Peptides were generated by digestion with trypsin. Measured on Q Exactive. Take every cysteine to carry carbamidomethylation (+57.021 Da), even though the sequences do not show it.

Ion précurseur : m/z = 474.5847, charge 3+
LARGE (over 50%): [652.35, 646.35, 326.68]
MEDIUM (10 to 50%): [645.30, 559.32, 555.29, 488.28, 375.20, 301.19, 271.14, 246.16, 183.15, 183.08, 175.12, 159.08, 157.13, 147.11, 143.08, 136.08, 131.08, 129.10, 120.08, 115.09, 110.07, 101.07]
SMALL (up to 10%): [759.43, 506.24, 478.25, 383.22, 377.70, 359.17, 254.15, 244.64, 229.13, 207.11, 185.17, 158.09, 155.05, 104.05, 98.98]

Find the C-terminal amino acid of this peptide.
The residue is arginine (R).

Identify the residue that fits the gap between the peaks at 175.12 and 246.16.
The gap equals 71.04 and corresponds to alanine (A), which has a residue mass of 71.04.

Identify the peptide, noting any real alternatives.
AAQYAGTLSAIEAR, probability 99%

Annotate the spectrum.
Imm-Q at 101.07 | a_2 at 115.09 | int GT-CO at 131.08 | Imm-Y at 136.08 | b_2 at 143.08 | y_1-NH3 at 158.09 | int GT at 159.08 | y_1 at 175.12 | y_2-NH3 at 229.13 | y_4 2+ at 244.64 | y_2 at 246.16 | b_3 at 271.14 | y_3 at 375.20 | y_4 at 488.28 | y_5 at 559.32 | b_7-H2O at 645.30 | y_6 at 646.35 | y_7 at 759.43

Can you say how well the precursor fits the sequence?
Theory gives m/z 474.5843; the error is then +0.9 ppm.